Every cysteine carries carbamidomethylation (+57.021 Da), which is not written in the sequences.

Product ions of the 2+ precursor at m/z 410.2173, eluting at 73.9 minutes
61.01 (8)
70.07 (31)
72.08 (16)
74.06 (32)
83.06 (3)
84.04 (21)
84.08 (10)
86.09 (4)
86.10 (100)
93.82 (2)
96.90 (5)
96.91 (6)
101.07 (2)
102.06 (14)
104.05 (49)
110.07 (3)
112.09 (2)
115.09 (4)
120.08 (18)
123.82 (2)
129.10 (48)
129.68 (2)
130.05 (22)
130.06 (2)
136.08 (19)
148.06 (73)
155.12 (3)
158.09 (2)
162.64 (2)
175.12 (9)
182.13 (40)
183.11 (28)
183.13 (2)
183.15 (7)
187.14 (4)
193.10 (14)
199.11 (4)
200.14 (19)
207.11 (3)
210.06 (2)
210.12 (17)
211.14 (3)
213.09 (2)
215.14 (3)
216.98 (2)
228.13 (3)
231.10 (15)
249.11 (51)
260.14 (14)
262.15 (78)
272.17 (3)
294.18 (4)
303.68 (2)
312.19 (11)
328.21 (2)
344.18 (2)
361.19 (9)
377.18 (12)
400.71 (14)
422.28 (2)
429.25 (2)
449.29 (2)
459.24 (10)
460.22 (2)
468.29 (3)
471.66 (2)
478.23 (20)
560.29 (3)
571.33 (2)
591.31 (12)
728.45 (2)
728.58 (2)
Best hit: MKTPLTE 0.75; alternatively MKTPITE 0.05
Mass alone cannot separate the I and L versions.
Neutral mass: 818.420 Da
Labelled peaks for the leading candidate: y1 (148.06), y2 (249.11), y4 (459.24), y5 (560.29), b2 (260.14), b3 (361.19), y1-H2O (130.05), y2-H2O (231.10), y3-H2O (344.18), internal-PL-CO (183.15), internal-LT-CO (187.14), internal-TP (199.11), internal-PL (211.14), internal-LT (215.14), internal-TPL-H2O (294.18), internal-TPL (312.19), P immonium (70.07), T immonium (74.06), E-H2O immonium (84.04), K-NH3 immonium (84.08), L/I immonium (86.10), E immonium (102.06), M immonium (104.05)

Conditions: Species: Phormidium sp. OSCR. Enzyme: trypsin. Measured on Q Exactive (HCD).